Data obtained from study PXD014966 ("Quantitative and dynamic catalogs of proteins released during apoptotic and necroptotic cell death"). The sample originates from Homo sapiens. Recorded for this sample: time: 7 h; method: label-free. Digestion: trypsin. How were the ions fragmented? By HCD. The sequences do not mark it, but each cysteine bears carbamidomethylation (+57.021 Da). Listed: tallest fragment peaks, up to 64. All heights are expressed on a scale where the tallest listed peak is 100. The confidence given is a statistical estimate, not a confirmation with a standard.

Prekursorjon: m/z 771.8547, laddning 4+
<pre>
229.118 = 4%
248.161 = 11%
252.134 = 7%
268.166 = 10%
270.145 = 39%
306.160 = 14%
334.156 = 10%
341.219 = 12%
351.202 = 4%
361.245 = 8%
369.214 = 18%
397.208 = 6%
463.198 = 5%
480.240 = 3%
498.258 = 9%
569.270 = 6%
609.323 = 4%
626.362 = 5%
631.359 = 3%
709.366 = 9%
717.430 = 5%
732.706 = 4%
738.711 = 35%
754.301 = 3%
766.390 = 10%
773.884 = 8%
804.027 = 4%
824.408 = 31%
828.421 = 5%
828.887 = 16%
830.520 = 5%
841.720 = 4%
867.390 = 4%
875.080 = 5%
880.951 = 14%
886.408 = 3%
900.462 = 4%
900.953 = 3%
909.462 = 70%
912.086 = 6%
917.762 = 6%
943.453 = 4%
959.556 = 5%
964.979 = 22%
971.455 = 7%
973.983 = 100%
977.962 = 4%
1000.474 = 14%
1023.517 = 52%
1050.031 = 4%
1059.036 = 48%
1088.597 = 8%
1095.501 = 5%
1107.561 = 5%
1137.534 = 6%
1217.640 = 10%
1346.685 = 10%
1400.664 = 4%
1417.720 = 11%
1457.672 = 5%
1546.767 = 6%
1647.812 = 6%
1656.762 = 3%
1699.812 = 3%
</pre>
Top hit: FWEVISDEHGIDPTGTYHGDSDLQLD[Dehydrated]R
Posterior probability: 0.35
Assignments:
<pre>
229.118 = 4% (?)
248.161 = 11% (?)
252.134 = 7% (?)
268.166 = 10% (?)
270.145 = 39% (?)
306.160 = 14% (a2)
334.156 = 10% (b2)
341.219 = 12% (?)
351.202 = 4% (?)
361.245 = 8% (?)
369.214 = 18% (?)
397.208 = 6% (?)
463.198 = 5% (b3)
480.240 = 3% (?)
498.258 = 9% (?)
569.270 = 6% (y10(2+))
609.323 = 4% (?)
626.362 = 5% (y5)
631.359 = 3% (?)
709.366 = 9% (?)
717.430 = 5% (?)
732.706 = 4% (?)
738.711 = 35% (?)
754.301 = 3% (?)
766.390 = 10% (?)
773.884 = 8% (?)
804.027 = 4% (y22(3+))
824.408 = 31% (?)
828.421 = 5% (y7)
828.887 = 16% (y15(2+))
830.520 = 5% (?)
841.720 = 4% (y23(3+))
867.390 = 4% (?)
875.080 = 5% (?)
880.951 = 14% (?)
886.408 = 3% (y16(2+))
900.462 = 4% (?)
900.953 = 3% (?)
909.462 = 70% (?)
912.086 = 6% (?)
917.762 = 6% (y25(3+))
943.453 = 4% (y8)
959.556 = 5% (?)
964.979 = 22% (?)
971.455 = 7% (y18(2+))
973.983 = 100% (?)
977.962 = 4% (?)
1000.474 = 14% (y9)
1023.517 = 52% (?)
1050.031 = 4% (?)
1059.036 = 48% (?)
1088.597 = 8% (?)
1095.501 = 5% (y20-18(2+))
1107.561 = 5% (?)
1137.534 = 6% (y10)
1217.640 = 10% (?)
1346.685 = 10% (?)
1400.664 = 4% (?)
1417.720 = 11% (?)
1457.672 = 5% (?)
1546.767 = 6% (?)
1647.812 = 6% (?)
1656.762 = 3% (y15)
1699.812 = 3% (?)
</pre>